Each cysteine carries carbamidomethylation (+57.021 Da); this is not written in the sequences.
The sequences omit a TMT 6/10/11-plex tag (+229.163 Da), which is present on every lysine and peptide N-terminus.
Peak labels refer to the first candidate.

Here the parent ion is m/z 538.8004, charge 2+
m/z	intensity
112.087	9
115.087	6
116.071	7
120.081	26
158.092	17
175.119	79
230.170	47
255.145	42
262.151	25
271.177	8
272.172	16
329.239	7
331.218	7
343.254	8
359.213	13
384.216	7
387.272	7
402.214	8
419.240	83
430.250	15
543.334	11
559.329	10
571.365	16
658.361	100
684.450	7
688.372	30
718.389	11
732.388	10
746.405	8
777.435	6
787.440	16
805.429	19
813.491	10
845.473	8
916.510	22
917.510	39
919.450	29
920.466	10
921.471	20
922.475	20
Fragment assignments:
b4: 658.361
y3: 419.240
y1: 175.119
whole tag: 230.170
y2-NH3: 255.145
imm F: 120.081
b5: 805.429
y1-NH3: 158.092
y2: 272.172
b2: 430.250
b1: 359.213
b3: 543.334
y6: 718.389
imm R-NH3: 112.087
y3-NH3: 402.214
a1: 331.218
a5: 777.435
Candidates, best first:
- EALDFPR 99%
Theoretical neutral mass: 1075.5865 Da
Matched intensity: 61%
Bond coverage: 6 of 6
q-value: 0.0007
From protein: DRTGG domain-containing protein (Synpcc7942_0863, Q31PX6)
Position in protein: 373-379

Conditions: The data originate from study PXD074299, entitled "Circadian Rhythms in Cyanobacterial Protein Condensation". Taxon: Synechococcus elongatus PCC 7942 = FACHB-805. Conditions of this sample: strain: PCC 7942; time: dawn; extract: soluble supernatant fraction. The proteins had been digested by trypsin. Instrument used: Orbitrap Fusion Lumos. Fragmentation used: HCD.